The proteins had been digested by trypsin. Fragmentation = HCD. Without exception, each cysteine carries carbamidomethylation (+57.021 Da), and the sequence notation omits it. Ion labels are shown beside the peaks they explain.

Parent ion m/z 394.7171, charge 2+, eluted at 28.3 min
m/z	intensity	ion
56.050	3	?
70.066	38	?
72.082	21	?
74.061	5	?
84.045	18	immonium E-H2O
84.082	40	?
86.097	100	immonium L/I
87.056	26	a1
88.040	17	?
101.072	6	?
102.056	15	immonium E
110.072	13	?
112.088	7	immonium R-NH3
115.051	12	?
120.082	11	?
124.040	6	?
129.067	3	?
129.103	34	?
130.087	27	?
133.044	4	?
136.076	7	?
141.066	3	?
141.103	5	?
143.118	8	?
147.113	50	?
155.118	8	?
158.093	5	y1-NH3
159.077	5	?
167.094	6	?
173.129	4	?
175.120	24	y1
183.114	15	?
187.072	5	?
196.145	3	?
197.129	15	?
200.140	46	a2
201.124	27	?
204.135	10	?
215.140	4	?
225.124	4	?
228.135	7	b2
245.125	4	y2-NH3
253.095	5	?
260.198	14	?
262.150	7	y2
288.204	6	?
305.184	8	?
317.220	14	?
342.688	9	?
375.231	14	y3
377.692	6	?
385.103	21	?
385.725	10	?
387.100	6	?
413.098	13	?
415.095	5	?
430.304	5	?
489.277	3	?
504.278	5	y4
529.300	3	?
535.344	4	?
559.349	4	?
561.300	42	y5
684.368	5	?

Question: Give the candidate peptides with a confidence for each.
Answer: NLGELSR (confident)

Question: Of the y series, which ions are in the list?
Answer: y1, y2, y3, y4 and y5.

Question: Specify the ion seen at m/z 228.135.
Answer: m/z 228.135 represents b2, namely the first 2 residues (NL), charge 1+.

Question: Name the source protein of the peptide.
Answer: Myelin basic protein (MBP, P02686), residues 31 to 37.

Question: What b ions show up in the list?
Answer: b2.